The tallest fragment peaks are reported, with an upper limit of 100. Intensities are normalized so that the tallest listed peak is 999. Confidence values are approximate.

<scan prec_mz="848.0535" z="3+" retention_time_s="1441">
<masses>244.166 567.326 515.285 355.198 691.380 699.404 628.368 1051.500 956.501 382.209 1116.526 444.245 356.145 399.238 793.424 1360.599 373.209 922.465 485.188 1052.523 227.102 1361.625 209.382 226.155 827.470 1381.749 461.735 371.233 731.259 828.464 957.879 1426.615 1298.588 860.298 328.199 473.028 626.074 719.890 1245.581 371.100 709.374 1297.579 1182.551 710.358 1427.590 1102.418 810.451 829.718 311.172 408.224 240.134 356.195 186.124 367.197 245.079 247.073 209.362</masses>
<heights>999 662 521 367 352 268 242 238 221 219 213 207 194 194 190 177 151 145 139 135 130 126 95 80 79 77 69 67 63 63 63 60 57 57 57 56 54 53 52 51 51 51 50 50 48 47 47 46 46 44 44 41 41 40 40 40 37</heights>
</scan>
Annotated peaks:
244.166  y2 +PK
373.209  y3 +E
444.245  y4 +A
515.285  y5 +A
628.368  y6 +L
699.404  y7 +A
827.470  y8 +Q
956.501  y9 +E
1116.526  y10 +C(cam)
1245.581  y11 +E
1360.599  y12 +D
186.124  b1 +(cam)-K
328.199  b3 +AA
399.238  b4 +A
567.326  b6 +PA
793.424  b8 +PE
922.465  b9 +E
461.735  b9^2+
1051.500  b10 +E
1182.551  b11 +M
1297.579  b12 +D
1426.615  b13 +E
226.155  y2-H2O
355.198  y3-H2O
240.134  b2-NH3
311.172  b3-NH3
382.209  b4-NH3
227.102  internal-PE
245.079  internal-DE
247.073  internal-MD
356.145  internal-PEE
485.188  internal-PEEE
731.259  internal-PEEEMD
1298.588  b12 M+1
Candidate: (cam)-KAAAPAPEEEMDEC(cam)EQALAAEPK (prob. 75%) or K(cam)AAAPAPEEEMDEC(cam)EQALAAEPK (prob. 15%)
Too few site-determining ions to place the modification firmly.
From protein: Elongation factor 1-gamma (EEF1G, P26641)
Observed mass: 2541.139 Da

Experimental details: Organism of origin: Homo sapiens. Conditions of this sample: material: cell lysate GST pull-down; extract: GST affinity purification, tryptic peptides. Proteolysis was carried out with trypsin. Measured on Q Exactive (HCD).